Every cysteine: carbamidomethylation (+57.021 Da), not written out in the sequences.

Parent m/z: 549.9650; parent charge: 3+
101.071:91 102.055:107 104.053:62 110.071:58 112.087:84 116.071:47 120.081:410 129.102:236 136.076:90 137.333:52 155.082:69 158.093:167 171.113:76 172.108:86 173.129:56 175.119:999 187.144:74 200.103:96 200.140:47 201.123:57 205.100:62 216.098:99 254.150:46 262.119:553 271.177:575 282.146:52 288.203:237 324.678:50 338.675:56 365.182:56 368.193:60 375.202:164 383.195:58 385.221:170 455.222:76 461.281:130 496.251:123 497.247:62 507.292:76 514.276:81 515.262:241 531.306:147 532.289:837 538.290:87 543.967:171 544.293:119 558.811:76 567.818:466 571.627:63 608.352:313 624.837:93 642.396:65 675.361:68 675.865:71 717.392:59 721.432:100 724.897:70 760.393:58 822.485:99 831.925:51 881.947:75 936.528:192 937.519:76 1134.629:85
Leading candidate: QAVTNPTNTLFGTKR (high)
Theoretical neutral mass: 1646.8740 Da; Error: -0.5 ppm; Backbone bonds with an ion: 10 of 14
Fragment assignments: y(1) at 175.119, a(3) at 271.177, y(10)^2 at 567.818, Imm-F at 120.081, y(5) at 608.352, y(8) at 936.528, precursor-H2O^3 at 543.967, y(1)-NH3 at 158.093, y(4) at 461.281, b(5)-H2O at 496.251, precursor-NH3^3 at 544.293, y(6) at 721.432, int(TN) at 216.098, y(7) at 822.485, b(2) at 200.103, y(11)^2 at 624.837, a(1) at 101.071, a(2) at 172.108, y(10) at 1134.629, Imm-R-NH3 at 112.087, int(AV) at 171.113, y(10)-H2O^2 at 558.811, y(12)^2 M+1 at 675.865, y(13)^2 at 724.897, y(12)^2 at 675.361, b(4)-NH3 at 383.195, int(VT) at 201.123, int(VT-CO) at 173.129, b(3)-NH3 at 282.146

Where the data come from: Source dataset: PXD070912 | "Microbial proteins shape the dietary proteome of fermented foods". Experimental condition: material: tempeh; extract: SDS lysate, S-Trap tryptic peptides. enzyme=trypsin. For these measurements the instrument was Orbitrap Exploris 480 and fragmentation was done by HCD.